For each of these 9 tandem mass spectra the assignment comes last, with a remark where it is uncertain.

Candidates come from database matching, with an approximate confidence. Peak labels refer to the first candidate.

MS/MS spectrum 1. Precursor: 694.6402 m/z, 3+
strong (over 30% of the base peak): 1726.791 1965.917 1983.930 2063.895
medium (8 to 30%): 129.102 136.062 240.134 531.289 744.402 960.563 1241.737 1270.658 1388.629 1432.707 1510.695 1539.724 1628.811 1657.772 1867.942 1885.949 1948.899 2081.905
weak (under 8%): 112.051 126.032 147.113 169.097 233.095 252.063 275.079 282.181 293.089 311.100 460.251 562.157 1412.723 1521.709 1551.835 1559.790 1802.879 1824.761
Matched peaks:
m/z 147.113: y1 +K
m/z 460.251: y4 +NQA
m/z 531.289: y5 +A
m/z 744.402: y7 +NV
m/z 1510.695: y14
m/z 1657.772: y15 +F
m/z 1824.761: y16 +S[Phospho]
m/z 129.102: y1-H2O
m/z 1412.723: y14-H3PO4
m/z 1559.790: y15-H3PO4
m/z 1726.791: y16-H3PO4
m/z 240.134: b2-H2O
m/z 2081.905: precursor
Putative IDs:
  EKS[Phospho]FGSRGS[Phospho]LENVANQAK | 55%
  EKS[Phospho]FGS[Phospho]RGSLENVANQAK | 30%
  something else | 15%
Too few site-determining ions to place the modification firmly.

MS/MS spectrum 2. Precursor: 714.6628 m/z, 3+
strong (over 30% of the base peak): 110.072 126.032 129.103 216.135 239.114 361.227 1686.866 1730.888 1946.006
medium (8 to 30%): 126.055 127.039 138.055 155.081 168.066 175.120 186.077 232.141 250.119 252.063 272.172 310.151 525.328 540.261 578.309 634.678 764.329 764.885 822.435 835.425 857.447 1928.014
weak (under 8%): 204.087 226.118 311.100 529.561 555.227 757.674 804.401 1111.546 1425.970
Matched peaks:
m/z 175.120: y1 +R
m/z 272.172: y2 +P
m/z 525.328: y4 +PR
m/z 361.227: y6²⁺ +PV
m/z 216.135: b2 +SK
Putative IDs:
  SKS[Phospho]NDELGKNTS[Phospho]PVPRPR | 60%
  SKSNDELGKNT[Phospho]S[Phospho]PVPRPR | 10%
  S[Phospho]KSNDELGKNTS[Phospho]PVPRPR | 10%
  something else | 20%
Too few site-determining ions to place the modification firmly.

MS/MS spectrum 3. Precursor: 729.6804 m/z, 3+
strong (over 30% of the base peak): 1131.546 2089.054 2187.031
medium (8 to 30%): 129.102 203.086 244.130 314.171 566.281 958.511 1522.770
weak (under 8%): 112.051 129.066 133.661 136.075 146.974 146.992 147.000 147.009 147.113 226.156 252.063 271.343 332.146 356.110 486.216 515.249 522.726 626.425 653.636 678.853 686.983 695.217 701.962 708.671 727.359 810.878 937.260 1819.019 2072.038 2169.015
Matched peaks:
m/z 147.113: y1 +K
m/z 1131.546: y10
m/z 566.281: y10²⁺
m/z 678.853: y12²⁺ +PK
m/z 810.878: y14²⁺ +PS[Phospho]
m/z 686.983: y18³⁺
m/z 129.102: y1-H2O
m/z 1522.770: y14-H3PO4
m/z 958.511: b9-H3PO4
m/z 2187.031: precursor
m/z 136.075: Y immonium
Putative IDs:
  KTHAEPS[Phospho]PKPAFQSGFSYK | 60%
  something else | 40%

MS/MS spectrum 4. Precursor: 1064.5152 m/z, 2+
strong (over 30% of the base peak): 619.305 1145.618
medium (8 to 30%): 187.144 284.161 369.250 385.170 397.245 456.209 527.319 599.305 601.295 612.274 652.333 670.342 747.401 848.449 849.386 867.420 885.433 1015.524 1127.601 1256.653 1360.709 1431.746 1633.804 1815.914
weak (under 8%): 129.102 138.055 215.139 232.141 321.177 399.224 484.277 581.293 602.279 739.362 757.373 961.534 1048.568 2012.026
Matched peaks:
m/z 321.177: y3 +SSK
m/z 619.305: y6 +PSN
m/z 747.401: y7 +K
m/z 848.449: y8 +T
m/z 961.534: y9 +L
m/z 1048.568: y10 +S
m/z 1145.618: y11 +P
m/z 1360.709: y13 +SQ
m/z 1431.746: y14 +A
m/z 1633.804: y16 +SD
m/z 215.139: b2 +TL
m/z 129.102: y1-H2O
m/z 601.295: y6-H2O
m/z 602.279: y6-NH3
m/z 1127.601: y11-H2O
m/z 1256.653: y12-NH3
m/z 1815.914: y18-H3PO4
m/z 284.161: b3-H3PO4
m/z 397.245: b4-H3PO4
m/z 484.277: b5-H3PO4
m/z 599.305: b6-H3PO4
m/z 670.342: b7-H3PO4
m/z 757.373: b8-H3PO4
m/z 885.433: b9-H3PO4
m/z 187.144: a2
m/z 1015.524: precursor-H3PO4²⁺
m/z 399.224: int. PSLT
m/z 527.319: int. PSLTK
Putative IDs:
  TLS[Phospho]LSDASQPSLTKPSNSSK | 95%

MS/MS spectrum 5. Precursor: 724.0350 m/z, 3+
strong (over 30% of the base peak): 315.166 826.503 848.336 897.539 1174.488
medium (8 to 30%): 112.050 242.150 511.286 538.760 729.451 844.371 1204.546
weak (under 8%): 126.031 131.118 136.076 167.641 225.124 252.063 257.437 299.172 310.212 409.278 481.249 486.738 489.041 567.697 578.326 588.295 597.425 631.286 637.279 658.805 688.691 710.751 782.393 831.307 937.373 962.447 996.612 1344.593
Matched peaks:
m/z 729.451: y7
m/z 826.503: y8 +P
m/z 897.539: y9 +A
m/z 996.612: y10 +V
m/z 844.371: b8
m/z 1174.488: b11 +SNE
m/z 637.279: b12²⁺ +V
m/z 1344.593: b13 +A
m/z 481.249: b5-H3PO4
m/z 538.760: b11-H3PO4²⁺
m/z 588.295: b12-H3PO4²⁺
Putative IDs:
  SRAPS[Phospho]PPASNEVAPPLISTAK | 70%
  S[Phospho]RAPSPPASNEVAPPLISTAK | 15%
Too few site-determining ions to place the modification firmly.

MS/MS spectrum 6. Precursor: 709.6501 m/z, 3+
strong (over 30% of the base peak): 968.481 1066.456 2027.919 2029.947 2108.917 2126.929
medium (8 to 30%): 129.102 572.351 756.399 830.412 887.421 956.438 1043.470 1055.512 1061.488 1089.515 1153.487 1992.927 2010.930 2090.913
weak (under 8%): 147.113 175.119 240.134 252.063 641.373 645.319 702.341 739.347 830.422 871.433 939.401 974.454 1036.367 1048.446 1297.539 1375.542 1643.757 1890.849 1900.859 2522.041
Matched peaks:
m/z 175.119: y1 +R
m/z 572.351: y5
m/z 739.347: y6 +S[Phospho]
m/z 1066.456: y9 +PDD
m/z 1153.487: y10 +S
m/z 1297.539: y12 +GS
m/z 645.319: b6
m/z 702.341: b7 +G
m/z 887.421: b9 +QG
m/z 974.454: b10 +S
m/z 1061.488: b11 +S
m/z 641.373: y6-H3PO4
m/z 756.399: y7-H3PO4
m/z 871.433: y8-H3PO4
m/z 968.481: y9-H3PO4
m/z 1048.446: y9-H2O
m/z 1055.512: y10-H3PO4
m/z 1643.757: y17-H3PO4
m/z 1900.859: y19-H3PO4
m/z 240.134: b2-H2O
m/z 956.438: b10-H2O
m/z 1043.470: b11-H2O
m/z 2126.929: precursor
Putative IDs:
  KEQGTTGQGSSPDDS[Phospho]PATKR | 99%

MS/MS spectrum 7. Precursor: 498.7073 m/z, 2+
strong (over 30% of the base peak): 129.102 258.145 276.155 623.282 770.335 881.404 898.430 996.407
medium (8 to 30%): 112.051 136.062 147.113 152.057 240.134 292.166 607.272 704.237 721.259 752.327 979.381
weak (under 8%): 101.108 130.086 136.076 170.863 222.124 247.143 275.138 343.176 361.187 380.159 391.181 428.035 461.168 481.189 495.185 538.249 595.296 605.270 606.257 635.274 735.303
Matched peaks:
m/z 147.113: y1 +K
m/z 276.155: y2 +E
m/z 391.181: y3 +D
m/z 538.249: y4 +F
m/z 292.166: b2 +KY
m/z 721.259: b5 +S[Phospho]FD
m/z 129.102: y1-H2O
m/z 130.086: y1-NH3
m/z 258.145: y2-H2O
m/z 607.272: y5-H3PO4
m/z 770.335: y6-H3PO4
m/z 275.138: b2-NH3
m/z 361.187: b3-H3PO4
m/z 623.282: b5-H3PO4
m/z 704.237: b5-NH3
m/z 752.327: b6-H3PO4
m/z 101.108: a1
m/z 996.407: precursor
m/z 136.076: Y immonium
Putative IDs:
  KYS[Phospho]FDEK | 99%

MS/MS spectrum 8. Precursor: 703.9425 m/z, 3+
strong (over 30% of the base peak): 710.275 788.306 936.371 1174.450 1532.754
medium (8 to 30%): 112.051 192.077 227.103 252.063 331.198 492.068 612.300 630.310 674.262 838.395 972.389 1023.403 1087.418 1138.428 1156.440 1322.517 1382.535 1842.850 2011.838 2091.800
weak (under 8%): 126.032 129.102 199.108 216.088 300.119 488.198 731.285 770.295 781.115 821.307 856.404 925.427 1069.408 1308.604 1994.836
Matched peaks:
m/z 331.198: y3 +PSK
m/z 710.275: y6 +PDS[Phospho]
m/z 936.371: y8 +PE
m/z 1023.403: y9 +S
m/z 1138.428: y10 +D
m/z 1322.517: y12 +PS
m/z 488.198: b4
m/z 674.262: b6 +GE
m/z 731.285: b7 +G
m/z 788.306: b8 +G
m/z 972.389: b10 +PS
m/z 1087.418: b11 +D
m/z 1174.450: b12 +S
m/z 129.102: y1-H2O
m/z 612.300: y6-H3PO4
m/z 821.307: y7-H2O
m/z 838.395: y8-H3PO4
m/z 925.427: y9-H3PO4
m/z 227.103: b2-NH3
m/z 770.295: b8-H2O
m/z 1069.408: b11-H2O
m/z 1156.440: b12-H2O
m/z 1382.535: b14-H2O
m/z 300.119: int. PSD
Putative IDs:
  KDEDGEGGPSDSPEPDS[Phospho]PSK | 90%

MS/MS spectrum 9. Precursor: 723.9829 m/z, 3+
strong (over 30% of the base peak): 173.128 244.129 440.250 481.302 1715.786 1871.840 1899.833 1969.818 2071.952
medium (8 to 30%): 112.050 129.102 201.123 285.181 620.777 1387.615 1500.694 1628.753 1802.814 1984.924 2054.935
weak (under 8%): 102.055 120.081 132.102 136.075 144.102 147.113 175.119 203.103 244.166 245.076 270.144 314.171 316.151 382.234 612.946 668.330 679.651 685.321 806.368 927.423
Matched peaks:
m/z 147.113: y1 +K
m/z 270.144: y5²⁺
m/z 668.330: y6 +E
m/z 620.777: y11²⁺
m/z 1500.694: y13 +LF
m/z 1628.753: y14 +Q
m/z 1715.786: y15 +S
m/z 1802.814: y16 +S
m/z 1969.818: y17 +S[Phospho]
m/z 201.123: b2 +SI
m/z 129.102: y1-H2O
m/z 806.368: y14-NH3²⁺
m/z 1871.840: y17-H3PO4
m/z 1984.924: y18-H3PO4
m/z 173.128: a2
m/z 245.076: int. DE
m/z 102.055: E immonium
m/z 120.081: F immonium
m/z 136.075: Y immonium
Putative IDs:
  SIS[Phospho]SSQLFGERDDETYGAK | 45%
  SISS[Phospho]SQLFGERDDETYGAK | 40%
  SISSS[Phospho]QLFGERDDETYGAK | 5%
  S[Phospho]ISSSQLFGERDDETYGAK | 5%
Too few site-determining ions to place the modification firmly.

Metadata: Material from Exaiptasia diaphana was analysed. The digesting enzyme was trypsin. Processing: isotope clusters collapsed and converted to charge 1; other peaks left as measured.